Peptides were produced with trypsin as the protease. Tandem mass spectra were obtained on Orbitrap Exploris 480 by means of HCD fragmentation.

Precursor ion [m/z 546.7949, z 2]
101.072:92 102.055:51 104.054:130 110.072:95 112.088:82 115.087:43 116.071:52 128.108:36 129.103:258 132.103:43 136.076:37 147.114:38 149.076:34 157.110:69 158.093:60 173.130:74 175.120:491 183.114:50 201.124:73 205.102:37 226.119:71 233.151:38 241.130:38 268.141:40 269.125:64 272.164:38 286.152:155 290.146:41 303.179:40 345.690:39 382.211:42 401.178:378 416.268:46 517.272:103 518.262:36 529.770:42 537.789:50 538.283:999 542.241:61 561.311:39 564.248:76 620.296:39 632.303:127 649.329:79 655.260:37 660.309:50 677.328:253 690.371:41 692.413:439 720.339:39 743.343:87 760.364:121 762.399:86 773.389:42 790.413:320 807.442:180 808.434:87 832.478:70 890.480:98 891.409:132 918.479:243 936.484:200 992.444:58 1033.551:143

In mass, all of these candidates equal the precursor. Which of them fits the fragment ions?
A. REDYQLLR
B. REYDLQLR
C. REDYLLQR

Result: C, REDYLLQR. Matching b and y ions: 8 for A, 8 for B and 12 for C.

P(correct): 99%
What each peak is: {"101.072": "imm(Q)", "102.055": "imm(E)", "112.088": "imm(R-NH3)", "136.076": "imm(Y)", "157.110": "y1-H2O", "158.093": "y1-NH3", "175.120": "y1", "268.141": "b2-H2O", "269.125": "b2-NH3", "286.152": "b2", "303.179": "y2", "401.178": "b3", "416.268": "y3", "537.789": "p-H2O^2", "538.283": "p-NH3^2", "564.248": "b4", "660.309": "b5-NH3", "677.328": "b5", "692.413": "y5", "773.389": "b6-NH3", "790.413": "b6", "807.442": "y6", "890.480": "a7", "918.479": "b7", "936.484": "y7"}